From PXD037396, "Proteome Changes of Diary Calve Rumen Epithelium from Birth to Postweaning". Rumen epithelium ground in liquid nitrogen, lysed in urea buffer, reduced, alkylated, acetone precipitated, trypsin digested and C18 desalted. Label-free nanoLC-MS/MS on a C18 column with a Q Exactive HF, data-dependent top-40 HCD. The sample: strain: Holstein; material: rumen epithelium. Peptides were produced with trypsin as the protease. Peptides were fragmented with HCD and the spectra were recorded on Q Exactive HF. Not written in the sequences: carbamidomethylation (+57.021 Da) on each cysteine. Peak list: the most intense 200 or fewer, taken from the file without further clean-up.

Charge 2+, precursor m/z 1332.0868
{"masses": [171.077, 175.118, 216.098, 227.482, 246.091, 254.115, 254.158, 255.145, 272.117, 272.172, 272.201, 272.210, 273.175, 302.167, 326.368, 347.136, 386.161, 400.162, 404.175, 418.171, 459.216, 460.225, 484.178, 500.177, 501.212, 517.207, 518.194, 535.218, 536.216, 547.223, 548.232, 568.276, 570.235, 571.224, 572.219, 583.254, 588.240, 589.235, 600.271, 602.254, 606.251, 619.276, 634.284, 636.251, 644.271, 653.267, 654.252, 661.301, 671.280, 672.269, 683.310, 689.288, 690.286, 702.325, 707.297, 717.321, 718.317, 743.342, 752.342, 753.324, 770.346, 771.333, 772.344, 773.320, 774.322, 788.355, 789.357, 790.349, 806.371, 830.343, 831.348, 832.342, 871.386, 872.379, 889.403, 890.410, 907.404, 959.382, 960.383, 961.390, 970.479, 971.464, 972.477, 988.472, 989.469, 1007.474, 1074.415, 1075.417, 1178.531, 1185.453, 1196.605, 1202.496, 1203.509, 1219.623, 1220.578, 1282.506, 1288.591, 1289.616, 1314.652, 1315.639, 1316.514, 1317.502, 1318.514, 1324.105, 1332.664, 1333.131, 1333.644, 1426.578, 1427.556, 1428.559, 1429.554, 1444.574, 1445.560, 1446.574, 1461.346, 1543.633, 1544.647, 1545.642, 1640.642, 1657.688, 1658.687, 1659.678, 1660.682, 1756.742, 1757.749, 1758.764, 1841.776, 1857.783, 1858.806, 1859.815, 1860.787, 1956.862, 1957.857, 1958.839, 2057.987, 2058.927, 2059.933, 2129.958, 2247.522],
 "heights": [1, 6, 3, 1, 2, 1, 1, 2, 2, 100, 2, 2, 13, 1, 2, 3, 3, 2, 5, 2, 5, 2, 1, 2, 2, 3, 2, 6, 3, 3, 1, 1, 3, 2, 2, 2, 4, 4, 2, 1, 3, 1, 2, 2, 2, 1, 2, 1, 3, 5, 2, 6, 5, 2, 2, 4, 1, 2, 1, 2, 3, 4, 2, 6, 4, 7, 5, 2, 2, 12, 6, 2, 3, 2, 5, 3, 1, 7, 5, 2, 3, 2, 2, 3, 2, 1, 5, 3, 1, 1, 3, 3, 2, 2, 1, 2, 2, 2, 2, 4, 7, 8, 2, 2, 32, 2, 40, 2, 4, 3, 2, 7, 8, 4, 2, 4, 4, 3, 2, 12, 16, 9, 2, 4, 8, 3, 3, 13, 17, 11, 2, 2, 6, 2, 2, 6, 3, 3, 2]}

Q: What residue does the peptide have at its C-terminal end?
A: R = arginine.

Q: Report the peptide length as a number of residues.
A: Number of residues: 24.

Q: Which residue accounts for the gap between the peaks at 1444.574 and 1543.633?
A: The distance between the peaks is 99.059, which fits the residue mass of valine (V), 99.068.

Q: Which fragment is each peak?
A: 175.118 [y1], 272.172 [y2], 547.223 [y4], 773.320 [y6], 830.343 [y7], 959.382 [y8], 1074.415 [y9], 1202.496 [y10], 1316.514 [y11], 1444.574 [y12], 1543.633 [y13], 1657.688 [y14], 1756.742 [y15], 1857.783 [y16], 1956.862 [y17], 1288.591 [y23^2], 404.175 [b4], 535.218 [b5], 606.251 [b6], 707.297 [b7], 806.371 [b8], 907.404 [b9], 254.158 [y2-H2O], 255.145 [y2-NH3], 1185.453 [y10-NH3], 1426.578 [y12-H2O], 1427.556 [y12-NH3], 1640.642 [y14-NH3], 1178.531 [y21-H2O^2], 171.077 [b2-H2O], 386.161 [b4-H2O], 517.207 [b5-H2O], 518.194 [b5-NH3], 588.240 [b6-H2O], 589.235 [b6-NH3], 689.288 [b7-H2O], 788.355 [b8-H2O], 889.403 [b9-H2O], 988.472 [b10-H2O], 216.098 [int. TN], 246.091 [int. NM], 347.136 [int. TNM], 418.171 [int. TNMA], 273.175 [y2 M+1], 690.286 [b7-H2O M+1], 774.322 [y6 M+1], 789.357 [b8-H2O M+1], 831.348 [y7 M+1], 890.410 [b9-H2O M+1], 960.383 [y8 M+1], 961.390 [y8 M+2], 989.469 [b10-H2O M+1], 1075.417 [y9 M+1], 1203.509 [y10 M+1], 1428.559 [y12-NH3 M+1], 1429.554 [y12-NH3 M+2], 1544.647 [y13 M+1], 1545.642 [y13 M+2], 1658.687 [y14 M+1], 1659.678 [y14 M+2], 1660.682 [y14 M+3], 1757.749 [y15 M+1], 1758.764 [y15 M+2]

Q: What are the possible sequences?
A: STTNMATVTVNVQNQDEGPECDPR
Posterior probability: 99%

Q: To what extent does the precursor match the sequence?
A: theoretical_mz=1332.0872; error=-0.3 ppm.

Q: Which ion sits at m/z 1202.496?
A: The ion observed at m/z 1202.496 is y10. It represents the last 10 residues (QDEGPECDPR), charge 1+.

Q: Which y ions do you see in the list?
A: y1, y2, y4, y6, y7, y8, y9, y10, y11, y12, y13, y14, y15, y16, y17 and y23.

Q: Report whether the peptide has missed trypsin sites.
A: No site was missed.